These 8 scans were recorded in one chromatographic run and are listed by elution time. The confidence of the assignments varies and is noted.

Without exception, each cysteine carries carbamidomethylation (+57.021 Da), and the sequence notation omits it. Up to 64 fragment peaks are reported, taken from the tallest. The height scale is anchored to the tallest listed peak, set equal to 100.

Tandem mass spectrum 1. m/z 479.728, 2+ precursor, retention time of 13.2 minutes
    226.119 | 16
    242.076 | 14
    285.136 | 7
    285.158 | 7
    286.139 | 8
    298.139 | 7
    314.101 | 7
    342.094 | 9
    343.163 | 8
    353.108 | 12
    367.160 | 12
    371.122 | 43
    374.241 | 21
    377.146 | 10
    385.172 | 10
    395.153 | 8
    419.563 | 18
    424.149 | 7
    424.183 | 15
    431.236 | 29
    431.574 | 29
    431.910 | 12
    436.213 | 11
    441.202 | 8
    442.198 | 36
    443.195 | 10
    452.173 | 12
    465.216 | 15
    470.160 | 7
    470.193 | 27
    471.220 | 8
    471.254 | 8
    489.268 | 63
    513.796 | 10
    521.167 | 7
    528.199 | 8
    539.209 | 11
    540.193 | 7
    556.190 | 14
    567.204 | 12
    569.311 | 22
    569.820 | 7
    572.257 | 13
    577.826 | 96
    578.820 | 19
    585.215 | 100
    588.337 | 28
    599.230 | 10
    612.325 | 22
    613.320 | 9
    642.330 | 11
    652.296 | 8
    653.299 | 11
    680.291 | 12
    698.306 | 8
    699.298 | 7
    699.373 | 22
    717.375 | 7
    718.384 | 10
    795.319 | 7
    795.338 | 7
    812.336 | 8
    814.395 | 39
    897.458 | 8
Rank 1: GSD[Dehydrated]EVDLNK, probability 0.50; else GSDE[Dehydrated]VDLNK, probability 0.35
Too few site-determining ions to place the modification firmly.
Peak identities under the best match: 242.076 b3 | 314.101 SD[Dehydrated]E internal | 343.163 DLN internal | 353.108 b4-18 | 371.122 b4 | 374.241 y3 | 452.173 b5-18 | 470.193 b5 | 471.220 p-17(2+) | 471.254 y4-18 | 489.268 y4 | 567.204 b6-18 | 585.215 b6 | 588.337 y5 | 680.291 b7-18 | 698.306 b7 | 699.373 y6-18 | 717.375 y6 | 795.319 b8-17 | 812.336 b8 | 814.395 y7

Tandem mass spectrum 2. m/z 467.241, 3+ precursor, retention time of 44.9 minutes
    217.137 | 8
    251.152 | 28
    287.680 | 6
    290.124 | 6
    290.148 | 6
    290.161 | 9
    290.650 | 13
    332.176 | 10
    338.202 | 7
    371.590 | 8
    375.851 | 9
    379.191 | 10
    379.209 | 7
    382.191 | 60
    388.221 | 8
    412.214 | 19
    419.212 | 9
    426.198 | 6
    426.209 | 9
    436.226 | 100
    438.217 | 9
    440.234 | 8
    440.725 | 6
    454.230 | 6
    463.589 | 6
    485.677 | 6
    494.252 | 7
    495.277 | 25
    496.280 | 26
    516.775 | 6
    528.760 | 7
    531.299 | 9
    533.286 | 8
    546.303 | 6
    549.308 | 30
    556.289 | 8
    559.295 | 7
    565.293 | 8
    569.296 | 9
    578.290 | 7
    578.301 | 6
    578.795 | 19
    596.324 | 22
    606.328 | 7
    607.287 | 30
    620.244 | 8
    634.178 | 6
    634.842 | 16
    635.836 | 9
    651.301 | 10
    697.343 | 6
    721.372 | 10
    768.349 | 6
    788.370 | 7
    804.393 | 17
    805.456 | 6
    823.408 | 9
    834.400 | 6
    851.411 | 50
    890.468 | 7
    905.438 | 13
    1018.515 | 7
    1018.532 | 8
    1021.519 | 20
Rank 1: MIHITDT[Dehydrated]GIGMTK, probability 0.40; else MIHITD[Dehydrated]TGIGMTK, probability 0.25; else MLHITD[Dehydrated]TGIGMTK, probability 0.25
Peak identities under the best match: 217.137 a2 | 251.152 IH internal | 382.191 b3 | 426.209 b8(2+) | 436.226 y4 | 495.277 b4 | 531.299 y5-18 | 549.308 y5 | 569.296 y11-18(2+) | 578.290 y11(2+) | 596.324 b5 | 606.328 y6 | 634.842 y12(2+) | 804.393 y8 | 851.411 b8 | 905.438 y9 | 1018.532 y10 | 1021.519 b10

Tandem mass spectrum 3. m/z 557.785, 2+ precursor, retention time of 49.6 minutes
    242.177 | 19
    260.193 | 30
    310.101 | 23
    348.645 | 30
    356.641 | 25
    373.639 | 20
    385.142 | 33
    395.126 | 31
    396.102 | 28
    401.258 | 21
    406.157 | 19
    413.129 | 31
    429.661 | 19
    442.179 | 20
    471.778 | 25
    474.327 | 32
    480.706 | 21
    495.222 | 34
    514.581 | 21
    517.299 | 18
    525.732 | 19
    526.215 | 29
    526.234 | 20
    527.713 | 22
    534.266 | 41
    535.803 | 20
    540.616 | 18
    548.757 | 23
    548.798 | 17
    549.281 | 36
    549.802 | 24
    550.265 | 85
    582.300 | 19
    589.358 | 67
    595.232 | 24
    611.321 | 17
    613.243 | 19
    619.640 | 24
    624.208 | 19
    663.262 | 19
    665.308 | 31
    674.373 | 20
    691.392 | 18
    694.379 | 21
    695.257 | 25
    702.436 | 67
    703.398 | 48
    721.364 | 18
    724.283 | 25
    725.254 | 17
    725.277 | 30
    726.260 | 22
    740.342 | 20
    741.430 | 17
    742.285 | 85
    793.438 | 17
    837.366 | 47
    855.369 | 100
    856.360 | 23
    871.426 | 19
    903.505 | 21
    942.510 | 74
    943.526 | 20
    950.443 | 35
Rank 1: GDEE[Dehydrated]LDTLIK, probability 0.35; else GDE[Dehydrated]ELDTLIK, probability 0.35; else GD[Dehydrated]EELDTLIK, probability 0.15
Too few site-determining ions to place the modification firmly.
Peak identities under the best match: 260.193 y2 | 413.129 b4 | 474.327 y4 | 526.215 b5 | 589.358 y5 | 702.436 y6 | 724.283 b7-18 | 742.285 b7 | 837.366 b8-18 | 855.369 b8 | 942.510 y8 | 950.443 b9-18

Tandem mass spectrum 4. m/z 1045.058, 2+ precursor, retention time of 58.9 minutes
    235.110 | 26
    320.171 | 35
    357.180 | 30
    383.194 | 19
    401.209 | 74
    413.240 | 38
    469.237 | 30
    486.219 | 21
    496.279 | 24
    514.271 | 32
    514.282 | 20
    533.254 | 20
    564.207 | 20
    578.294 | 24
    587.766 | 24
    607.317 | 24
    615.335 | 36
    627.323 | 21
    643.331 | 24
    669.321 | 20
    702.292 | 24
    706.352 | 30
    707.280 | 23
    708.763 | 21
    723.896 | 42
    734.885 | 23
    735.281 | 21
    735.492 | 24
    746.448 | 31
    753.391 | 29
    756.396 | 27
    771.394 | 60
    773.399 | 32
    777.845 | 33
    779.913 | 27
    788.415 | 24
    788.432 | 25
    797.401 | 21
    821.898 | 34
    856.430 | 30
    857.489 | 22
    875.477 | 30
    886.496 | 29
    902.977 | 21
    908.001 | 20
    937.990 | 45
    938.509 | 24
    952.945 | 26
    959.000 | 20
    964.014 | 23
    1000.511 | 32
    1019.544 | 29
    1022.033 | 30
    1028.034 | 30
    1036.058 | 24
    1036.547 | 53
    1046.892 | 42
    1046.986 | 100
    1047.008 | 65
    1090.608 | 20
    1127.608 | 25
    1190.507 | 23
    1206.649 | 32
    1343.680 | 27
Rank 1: unidentified

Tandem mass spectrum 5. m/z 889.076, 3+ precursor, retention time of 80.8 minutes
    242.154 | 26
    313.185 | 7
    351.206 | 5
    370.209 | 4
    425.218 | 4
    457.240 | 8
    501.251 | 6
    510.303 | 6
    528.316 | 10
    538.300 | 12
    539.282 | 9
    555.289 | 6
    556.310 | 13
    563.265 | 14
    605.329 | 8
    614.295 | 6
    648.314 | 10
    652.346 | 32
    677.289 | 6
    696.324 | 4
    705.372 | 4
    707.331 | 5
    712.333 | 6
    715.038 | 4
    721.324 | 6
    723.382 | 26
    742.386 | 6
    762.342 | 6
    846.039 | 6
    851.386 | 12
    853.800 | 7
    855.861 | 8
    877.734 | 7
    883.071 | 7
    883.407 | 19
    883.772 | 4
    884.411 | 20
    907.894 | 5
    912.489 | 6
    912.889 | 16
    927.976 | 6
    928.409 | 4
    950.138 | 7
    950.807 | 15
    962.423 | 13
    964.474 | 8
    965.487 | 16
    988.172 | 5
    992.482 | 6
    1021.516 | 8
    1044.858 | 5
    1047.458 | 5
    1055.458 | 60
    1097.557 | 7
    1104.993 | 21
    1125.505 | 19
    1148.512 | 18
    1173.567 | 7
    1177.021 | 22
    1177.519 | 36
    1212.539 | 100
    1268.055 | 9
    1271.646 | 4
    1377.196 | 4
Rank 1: LQAGSVWVNDYDAVCNQAPFGGFK, carrying a sodium ion in place of a proton (+21.982 Da) at an undetermined site, probability 0.90
Peak identities: 242.154 b2 | 313.185 b3 | 351.206 y3 | 370.209 b4 | 457.240 b5 | 528.316 a6 | 538.300 b6-18 | 539.282 b6-17 | 555.289 y5 | 556.310 b6 | 563.265 y10(2+) | 648.314 y12(2+) | 652.346 y6 | 723.382 y7 | 742.386 b7 | 851.386 y23(3+) | 855.861 y15(2+) | 883.071 p-18(3+) | 883.407 p-17(3+) | 912.889 y16(2+) | 962.423 y17(2+) | 965.487 y9 | 1055.458 y18(2+) | 1104.993 y19(2+) | 1125.505 y10 | 1148.512 y20(2+) | 1177.021 y21(2+) | 1177.519 y21(2+) M+1 | 1212.539 y22(2+) | 1268.055 y23-17(2+)

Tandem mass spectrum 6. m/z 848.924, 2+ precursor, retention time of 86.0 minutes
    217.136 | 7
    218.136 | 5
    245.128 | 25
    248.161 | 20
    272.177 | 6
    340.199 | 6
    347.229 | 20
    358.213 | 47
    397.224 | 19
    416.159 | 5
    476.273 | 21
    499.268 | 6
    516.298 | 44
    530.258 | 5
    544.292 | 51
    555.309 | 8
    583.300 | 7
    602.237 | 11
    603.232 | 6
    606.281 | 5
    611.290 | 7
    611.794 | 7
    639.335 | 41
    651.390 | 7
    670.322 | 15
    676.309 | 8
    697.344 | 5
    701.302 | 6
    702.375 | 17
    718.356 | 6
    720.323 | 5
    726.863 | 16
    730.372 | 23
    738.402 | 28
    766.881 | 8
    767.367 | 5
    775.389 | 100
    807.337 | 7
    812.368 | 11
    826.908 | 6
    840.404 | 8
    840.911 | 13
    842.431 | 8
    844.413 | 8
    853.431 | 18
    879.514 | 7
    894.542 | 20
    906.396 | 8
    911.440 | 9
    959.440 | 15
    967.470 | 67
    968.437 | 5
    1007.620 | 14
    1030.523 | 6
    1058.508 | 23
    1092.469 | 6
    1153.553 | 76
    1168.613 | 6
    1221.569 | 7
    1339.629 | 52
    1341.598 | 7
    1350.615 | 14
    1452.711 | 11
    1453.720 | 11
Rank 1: FPIWWNDVYQ[Deamidated]VTK, probability 0.99
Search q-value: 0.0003
Peak identities: 217.136 a2 | 245.128 b2 | 248.161 y2 | 340.199 b3-18 | 347.229 y3 | 358.213 b3 | 397.224 PIW internal | 416.159 WND internal | 476.273 y4 | 516.298 a4 | 544.292 b4 | 583.300 PIWW internal | 602.237 WWND internal | 639.335 y5 | 670.322 y10(2+) | 697.344 PIWWN internal | 702.375 a5 | 718.356 y11-17(2+) | 726.863 y11(2+) | 730.372 b5 | 738.402 y6 | 766.881 y12-17(2+) | 775.389 y12(2+) | 812.368 PIWWND internal | 840.404 p-17(2+) | 840.911 p-17(2+) M+1 | 844.413 b6 | 853.431 y7 | 959.440 b7 | 967.470 y8 | 1058.508 b8 | 1153.553 y9 | 1221.569 b9 | 1339.629 y10 | 1350.615 b10 | 1452.711 y11 | 1453.720 y11 M+1

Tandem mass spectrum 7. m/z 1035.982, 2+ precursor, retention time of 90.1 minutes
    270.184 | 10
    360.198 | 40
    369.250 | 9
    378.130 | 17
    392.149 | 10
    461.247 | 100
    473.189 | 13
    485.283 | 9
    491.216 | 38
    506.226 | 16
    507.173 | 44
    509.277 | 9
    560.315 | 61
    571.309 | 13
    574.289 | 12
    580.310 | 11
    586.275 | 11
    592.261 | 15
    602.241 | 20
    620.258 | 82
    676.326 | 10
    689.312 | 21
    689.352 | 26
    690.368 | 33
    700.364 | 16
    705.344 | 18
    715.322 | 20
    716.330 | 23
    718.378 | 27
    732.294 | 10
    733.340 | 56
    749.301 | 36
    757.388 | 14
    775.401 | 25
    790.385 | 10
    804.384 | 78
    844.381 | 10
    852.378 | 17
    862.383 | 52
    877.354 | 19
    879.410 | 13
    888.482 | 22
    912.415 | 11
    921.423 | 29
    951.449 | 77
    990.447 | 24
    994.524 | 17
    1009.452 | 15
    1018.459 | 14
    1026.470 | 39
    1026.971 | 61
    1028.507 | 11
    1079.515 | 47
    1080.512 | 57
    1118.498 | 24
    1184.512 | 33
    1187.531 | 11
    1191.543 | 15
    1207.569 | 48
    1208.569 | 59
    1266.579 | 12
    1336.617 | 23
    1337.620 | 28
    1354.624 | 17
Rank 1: IDFDELEQQFDEITTAR with an M+1 precursor, probability 0.99
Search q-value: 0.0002
Peak identities: 378.130 DFD internal | 491.216 b4 | 507.173 DFDE internal | 592.261 a5 | 602.241 b5-18 | 620.258 b5 | 690.368 y6 | 705.344 a6 | 715.322 b6-18 | 716.330 b6-18 M+1 | 733.340 b6 | 790.385 y13(2+) | 844.381 b7-18 | 862.383 b7 | 912.415 y15-18(2+) | 921.423 y15(2+) | 990.447 b8 | 1026.470 p-18(2+) | 1026.971 p-17(2+) | 1080.512 y9 | 1118.498 b9 | 1191.543 y10-17 | 1208.569 y10 | 1337.620 y11

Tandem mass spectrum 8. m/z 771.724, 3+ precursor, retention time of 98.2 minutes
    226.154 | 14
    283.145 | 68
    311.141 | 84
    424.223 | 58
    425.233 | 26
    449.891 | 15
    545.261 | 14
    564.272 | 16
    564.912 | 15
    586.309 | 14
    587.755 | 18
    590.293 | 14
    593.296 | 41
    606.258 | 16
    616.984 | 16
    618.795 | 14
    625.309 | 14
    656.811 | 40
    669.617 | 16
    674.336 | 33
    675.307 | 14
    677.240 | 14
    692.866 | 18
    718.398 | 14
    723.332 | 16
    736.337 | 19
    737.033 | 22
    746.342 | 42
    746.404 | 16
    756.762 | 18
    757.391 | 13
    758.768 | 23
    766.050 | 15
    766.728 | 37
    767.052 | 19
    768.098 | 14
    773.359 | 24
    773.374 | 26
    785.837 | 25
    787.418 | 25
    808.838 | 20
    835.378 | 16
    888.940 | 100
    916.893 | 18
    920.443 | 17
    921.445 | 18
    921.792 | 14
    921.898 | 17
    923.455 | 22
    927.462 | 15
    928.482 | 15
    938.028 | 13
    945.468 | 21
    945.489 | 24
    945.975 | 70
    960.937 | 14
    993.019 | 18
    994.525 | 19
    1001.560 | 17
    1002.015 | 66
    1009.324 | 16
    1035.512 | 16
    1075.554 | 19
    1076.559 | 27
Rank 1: YFILPDSLPLDTLLVDDTPK plus a calcium ion in place of two protons (+37.947 Da), site not determined, probability 0.40
Peak identities: 226.154 y2-18 | 283.145 a2 | 311.141 b2 | 424.223 b3 | 674.336 y6 | 766.050 p-17(3+) | 787.418 y7 | 888.940 y16(2+) | 945.468 y17(2+) | 993.019 y18-18(2+) | 1001.560 y9 | 1002.015 y18(2+) | 1075.554 y19(2+)

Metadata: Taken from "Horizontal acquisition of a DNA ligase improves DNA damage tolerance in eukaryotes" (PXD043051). The sample is from Adineta vaga. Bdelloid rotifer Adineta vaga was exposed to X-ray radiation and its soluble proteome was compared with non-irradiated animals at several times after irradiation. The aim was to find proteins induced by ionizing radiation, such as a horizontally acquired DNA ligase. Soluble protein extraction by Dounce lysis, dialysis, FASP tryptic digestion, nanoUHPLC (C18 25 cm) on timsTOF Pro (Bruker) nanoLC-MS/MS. The proteins were cleaved with trypsin. Measured on timsTOF Pro.